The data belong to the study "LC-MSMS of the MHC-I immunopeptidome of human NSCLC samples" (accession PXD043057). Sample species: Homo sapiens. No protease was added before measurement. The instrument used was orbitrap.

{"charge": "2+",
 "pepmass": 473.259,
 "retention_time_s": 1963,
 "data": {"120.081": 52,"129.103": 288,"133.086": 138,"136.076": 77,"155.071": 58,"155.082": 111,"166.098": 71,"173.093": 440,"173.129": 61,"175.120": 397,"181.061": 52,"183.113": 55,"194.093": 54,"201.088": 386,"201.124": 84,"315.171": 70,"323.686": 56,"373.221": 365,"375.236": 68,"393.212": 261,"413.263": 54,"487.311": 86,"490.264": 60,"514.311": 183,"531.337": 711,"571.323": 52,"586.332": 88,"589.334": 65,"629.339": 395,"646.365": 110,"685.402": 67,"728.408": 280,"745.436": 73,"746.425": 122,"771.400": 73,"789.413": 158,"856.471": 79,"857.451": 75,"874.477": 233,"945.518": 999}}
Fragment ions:
| m/z | ion |
|---|---|
| 175.120 | y1 +R |
| 531.337 | y4 +TVR |
| 646.365 | y5 +D |
| 323.686 | y5^2 |
| 745.436 | y6 +V |
| 373.221 | y6^2 |
| 874.477 | y7 +E |
| 201.088 | b2 +AE |
| 771.400 | b7 |
| 413.263 | y3-17 |
| 514.311 | y4-17 |
| 629.339 | y5-17 |
| 315.171 | y5-17^2 |
| 728.408 | y6-17 |
| 856.471 | y7-18 |
| 857.451 | y7-17 |
| 173.093 | a2 |
| 945.518 | prec |
| 173.129 | internal-TV-28 |
| 183.113 | internal-TV-18 |
| 201.124 | internal-TV |
Best candidate: AEVDTVRR, 99%
Formula: C38H68N14O14; Monoisotopic mass: 944.5039 Da; Bonds covered: 5 of 7; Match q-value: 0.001; Protein: Plectin (PLEC, Q15149); Residues: 3148-3155; Residues the ladder does not order: T5-R7